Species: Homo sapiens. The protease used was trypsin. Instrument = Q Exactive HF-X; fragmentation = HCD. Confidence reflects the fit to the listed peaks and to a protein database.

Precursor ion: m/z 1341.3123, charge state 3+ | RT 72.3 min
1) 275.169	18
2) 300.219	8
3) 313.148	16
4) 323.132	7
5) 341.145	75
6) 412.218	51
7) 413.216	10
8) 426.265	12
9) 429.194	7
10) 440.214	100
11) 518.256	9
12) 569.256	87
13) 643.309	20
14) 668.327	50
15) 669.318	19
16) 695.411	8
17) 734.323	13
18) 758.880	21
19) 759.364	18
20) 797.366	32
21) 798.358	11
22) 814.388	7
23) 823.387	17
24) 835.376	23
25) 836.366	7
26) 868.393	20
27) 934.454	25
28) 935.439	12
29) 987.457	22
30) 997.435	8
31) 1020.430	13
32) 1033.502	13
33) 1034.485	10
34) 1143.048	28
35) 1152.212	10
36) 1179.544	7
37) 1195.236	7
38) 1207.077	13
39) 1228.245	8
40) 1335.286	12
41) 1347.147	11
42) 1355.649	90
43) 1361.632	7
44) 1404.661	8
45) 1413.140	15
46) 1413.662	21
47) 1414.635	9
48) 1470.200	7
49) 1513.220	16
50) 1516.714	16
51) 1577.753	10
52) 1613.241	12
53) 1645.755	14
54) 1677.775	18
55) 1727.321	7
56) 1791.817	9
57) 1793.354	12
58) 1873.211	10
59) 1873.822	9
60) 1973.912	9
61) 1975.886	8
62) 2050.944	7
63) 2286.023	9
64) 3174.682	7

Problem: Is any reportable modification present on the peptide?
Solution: Yes. Mods: cyclisation to pyroglutamate on the N-terminus.

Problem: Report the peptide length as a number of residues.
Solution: The peptide is 39 residues long.

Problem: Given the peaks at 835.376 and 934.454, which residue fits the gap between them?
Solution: The separation is 99.078, consistent with valine (V) at residue mass 99.068.

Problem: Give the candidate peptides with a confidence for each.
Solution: (-17.03)-QGTAVEVEAESLDPTVKPVDVGGDEPEEKVVTSENEAGK
Estimated probability: 99%
Could also be: none

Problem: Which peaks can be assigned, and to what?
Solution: 440.214 is b5; 1355.649 is y26^2; 569.256 is b6; 341.145 is b4; 412.218 is a5; 668.327 is b7; 797.366 is b8; 1143.048 is y22^2; 934.454 is y9; 835.376 is y8; 987.457 is y19^2; 758.880 is y14^2; 868.393 is b9; 275.169 is y3; 1677.775 is y32^2; 823.387 is y15^2; 313.148 is a4; 1513.220 is y29^2; 1516.714 is y14; 1645.755 is y15; 734.323 is y7; 1207.077 is y23^2; 1033.502 is y10; 1613.241 is y31^2; 426.265 is internal PTVK; 1335.286 is prec-H2O^3; 1347.147 is y26-NH3^2; 1577.753 is y30^2; 1791.817 is y34^2; 1973.912 is y19; 518.256 is y5; 1404.661 is y27-NH3^2; 997.435 is b10; 323.132 is b4-H2O; 814.388 is y15-H2O^2; 1179.544 is b12-H2O; 1727.321 is y33^2; 429.194 is internal EVEA

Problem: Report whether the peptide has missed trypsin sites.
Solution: 1 altogether: after K29.

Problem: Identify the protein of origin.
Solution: Nuclear autoantigenic sperm protein (NASP, P49321), residues 289 to 327.

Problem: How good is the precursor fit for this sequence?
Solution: Theoretical m/z 1341.3131; mass error -0.6 ppm.